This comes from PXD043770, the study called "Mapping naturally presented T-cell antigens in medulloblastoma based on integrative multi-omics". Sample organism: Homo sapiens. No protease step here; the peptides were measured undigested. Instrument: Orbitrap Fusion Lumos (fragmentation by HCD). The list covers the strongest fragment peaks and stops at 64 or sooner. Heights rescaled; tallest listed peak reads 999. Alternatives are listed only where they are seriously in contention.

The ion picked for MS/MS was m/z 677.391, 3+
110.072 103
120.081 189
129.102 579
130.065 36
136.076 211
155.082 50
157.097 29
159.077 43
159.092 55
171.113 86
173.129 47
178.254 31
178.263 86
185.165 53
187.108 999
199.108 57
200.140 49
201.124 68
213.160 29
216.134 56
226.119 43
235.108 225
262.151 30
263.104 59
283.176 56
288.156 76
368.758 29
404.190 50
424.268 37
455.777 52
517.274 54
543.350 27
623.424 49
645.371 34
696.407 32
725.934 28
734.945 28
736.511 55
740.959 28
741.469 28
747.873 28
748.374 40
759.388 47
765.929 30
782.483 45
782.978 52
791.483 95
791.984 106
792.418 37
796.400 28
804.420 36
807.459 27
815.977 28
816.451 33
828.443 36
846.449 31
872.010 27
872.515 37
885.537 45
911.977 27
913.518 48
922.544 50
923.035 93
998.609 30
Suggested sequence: DFPGKKLVLSSEKTVLTPA (90%)
Matched intensity: 40%; Cleavages seen: 6 of 18; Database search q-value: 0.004; Species: Homo sapiens; Precursor neutral mass: 2029.151 Da; Order taken from the database: D1-F2, P3-V8, S10-T14, V15-L16, P18-A19
Ion assignments:
y2: 187.108
y3: 288.156
b2: 263.104
b8: 885.537
b9: 998.609
b14++: 765.929
b16++: 872.010
b17++: 922.544
y14-NH3++: 734.945
b17-H2O++: 913.518
a2: 235.108
internal PGK: 283.176
internal PGKKLV: 623.424
immonium F: 120.081
b16++ iso1: 872.515